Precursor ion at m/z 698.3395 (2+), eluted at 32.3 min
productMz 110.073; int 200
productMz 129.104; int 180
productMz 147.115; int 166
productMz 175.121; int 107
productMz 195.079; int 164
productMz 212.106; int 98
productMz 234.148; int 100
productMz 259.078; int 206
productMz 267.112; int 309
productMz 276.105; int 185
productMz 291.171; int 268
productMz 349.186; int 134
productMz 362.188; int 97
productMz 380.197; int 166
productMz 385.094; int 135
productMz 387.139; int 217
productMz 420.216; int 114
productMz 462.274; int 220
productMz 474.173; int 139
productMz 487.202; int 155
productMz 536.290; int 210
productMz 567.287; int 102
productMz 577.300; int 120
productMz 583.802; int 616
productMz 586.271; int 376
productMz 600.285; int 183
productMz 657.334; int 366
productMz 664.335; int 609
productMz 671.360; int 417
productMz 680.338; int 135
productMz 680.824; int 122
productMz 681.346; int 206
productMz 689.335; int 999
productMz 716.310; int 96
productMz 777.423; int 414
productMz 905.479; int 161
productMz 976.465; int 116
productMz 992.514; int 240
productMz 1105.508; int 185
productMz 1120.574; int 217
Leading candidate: QM(ox)QSQISDLSSR
Assignment confidence: 0.99
Competing matches: none found
Modified residues: oxidation on M2
Chemical formula: C54H94N18O23S
Calculated mass: 1394.6460 Da
Cleavages seen: 9 of 11
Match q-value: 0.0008
Observed mass: 1394.664 Da
Fragment annotation:
m/z 175.121: y1
m/z 212.106: b2-CH4SO
m/z 259.078: b2-NH3
m/z 276.105: b2
m/z 349.186: y3
m/z 387.139: b3-NH3
m/z 462.274: y4
m/z 474.173: b4-NH3
m/z 577.300: y5
m/z 664.335: y6
m/z 689.335: precursor-H2O²⁺
m/z 777.423: y7
m/z 905.479: y8
m/z 992.514: y9
m/z 1120.574: y10

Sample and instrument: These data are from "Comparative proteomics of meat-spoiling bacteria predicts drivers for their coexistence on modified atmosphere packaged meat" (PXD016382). Sample conditions: material: bacterial cells; medium: meat simulation medium; time: exponential growth phase. Cleaved with trypsin. Recorded with HCD fragmentation (instrument: Q Exactive HF-X).